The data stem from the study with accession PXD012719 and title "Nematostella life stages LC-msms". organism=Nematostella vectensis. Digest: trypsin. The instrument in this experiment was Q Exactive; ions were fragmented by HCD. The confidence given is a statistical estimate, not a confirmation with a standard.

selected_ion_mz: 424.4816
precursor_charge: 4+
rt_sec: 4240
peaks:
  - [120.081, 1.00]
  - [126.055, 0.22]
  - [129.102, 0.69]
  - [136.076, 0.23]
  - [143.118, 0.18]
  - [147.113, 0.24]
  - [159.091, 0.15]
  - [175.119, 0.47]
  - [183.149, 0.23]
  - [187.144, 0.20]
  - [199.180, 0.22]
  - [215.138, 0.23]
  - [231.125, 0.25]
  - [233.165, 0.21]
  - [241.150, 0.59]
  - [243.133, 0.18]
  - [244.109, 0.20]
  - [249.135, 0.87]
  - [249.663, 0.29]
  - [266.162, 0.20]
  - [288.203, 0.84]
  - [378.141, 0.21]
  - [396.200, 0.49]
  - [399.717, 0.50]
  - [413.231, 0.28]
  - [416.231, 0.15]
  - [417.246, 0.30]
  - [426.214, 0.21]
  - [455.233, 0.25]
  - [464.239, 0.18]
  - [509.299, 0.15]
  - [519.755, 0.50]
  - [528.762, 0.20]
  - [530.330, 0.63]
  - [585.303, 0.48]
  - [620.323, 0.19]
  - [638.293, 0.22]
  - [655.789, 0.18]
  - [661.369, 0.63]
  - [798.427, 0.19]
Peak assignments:
ion	m/z
y1 +R	175.119
y2 +I	288.203
y3 +E	417.246
y4 +L	530.330
y5 +M	661.369
y6 +H	798.427
y6 2+	399.717
y7 2+ +E	464.239
y8 2+ +E	528.762
y9 2+ +L	585.303
b2 +KH	266.162
b3 +F	413.231
y7-H2O 2+	455.233
y8-H2O 2+	519.755
b2-NH3	249.135
b3-NH3	396.200
int LE-CO	215.138
int LE	243.133
immonium F	120.081
Match: KHFILEEHMLEIR (almost certain, 99%)
Mods: none; Formula: C77H123N21O20S; Backbone bonds with an ion: 11 of 12; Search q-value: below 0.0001; Source protein: Glycine--tRNA ligase (NEMVEDRAFT_v1g162025, A7RRU7); Protein positions: 113-125; Taxon: Nematostella vectensis; Measured neutral mass: 1693.897 Da; Stretches of unproven order: K1-H2